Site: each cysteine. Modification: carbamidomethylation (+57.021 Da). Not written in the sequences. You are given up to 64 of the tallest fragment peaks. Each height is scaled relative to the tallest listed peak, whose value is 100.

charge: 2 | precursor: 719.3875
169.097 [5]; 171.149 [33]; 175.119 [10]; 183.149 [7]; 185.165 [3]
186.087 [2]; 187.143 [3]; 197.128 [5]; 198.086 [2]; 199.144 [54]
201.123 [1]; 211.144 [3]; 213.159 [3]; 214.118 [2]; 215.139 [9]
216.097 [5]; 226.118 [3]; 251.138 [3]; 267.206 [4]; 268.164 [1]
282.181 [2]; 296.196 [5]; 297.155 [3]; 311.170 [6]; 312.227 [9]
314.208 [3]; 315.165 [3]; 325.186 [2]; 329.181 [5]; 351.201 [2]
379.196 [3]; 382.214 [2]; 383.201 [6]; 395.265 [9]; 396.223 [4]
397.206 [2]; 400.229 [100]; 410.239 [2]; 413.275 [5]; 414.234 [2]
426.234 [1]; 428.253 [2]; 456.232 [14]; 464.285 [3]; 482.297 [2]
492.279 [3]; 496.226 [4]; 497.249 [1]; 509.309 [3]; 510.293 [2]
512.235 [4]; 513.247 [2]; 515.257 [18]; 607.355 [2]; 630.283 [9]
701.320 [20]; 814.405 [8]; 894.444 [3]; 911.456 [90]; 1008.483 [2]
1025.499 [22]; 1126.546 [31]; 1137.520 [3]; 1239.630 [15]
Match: VVITNPIADDPQR
Chance of being right: 99%
Chemical formula: C62H104N18O21
Error: -1.3 ppm
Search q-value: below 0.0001
Organism: Ruegeria pomeroyi
Labelled peaks: {"a2": 171.149, "y1": 175.119, "PI-CO internal": 183.149, "VI-CO internal": 185.165, "IT-CO internal": 187.143, "IT-H2O internal": 197.128, "TN-H2O internal": 198.086, "b2": 199.144, "PI internal": 211.144, "VI internal": 213.159, "IT internal": 215.139, "TN internal": 216.097, "PQ internal": 226.118, "PIA internal": 282.181, "VIT-H2O internal": 296.196, "ITN-H2O internal": 311.170, "b3": 312.227, "VIT internal": 314.208, "NPI internal": 325.186, "ITN internal": 329.181, "y3-NH3": 383.201, "b4-H2O": 395.265, "NPIA internal": 396.223, "PIAD internal": 397.206, "y3": 400.229, "b4": 413.275, "ITNP internal": 426.234, "VITN internal": 428.253, "y8++": 456.232, "y4-H2O": 497.249, "b5-H2O": 509.309, "b5-NH3": 510.293, "PIADD internal": 512.235, "y4": 515.257, "y5": 630.283, "y6": 701.320, "y7": 814.405, "y8": 911.456, "y9": 1025.499, "y10": 1126.546, "y11": 1239.630}

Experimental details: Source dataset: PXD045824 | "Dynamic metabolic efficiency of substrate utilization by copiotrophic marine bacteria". Species in the dataset: Alteromonas macleodii and Ruegeria pomeroyi DSS-3. The digesting enzyme was trypsin. Instrument for these spectra: Orbitrap Fusion.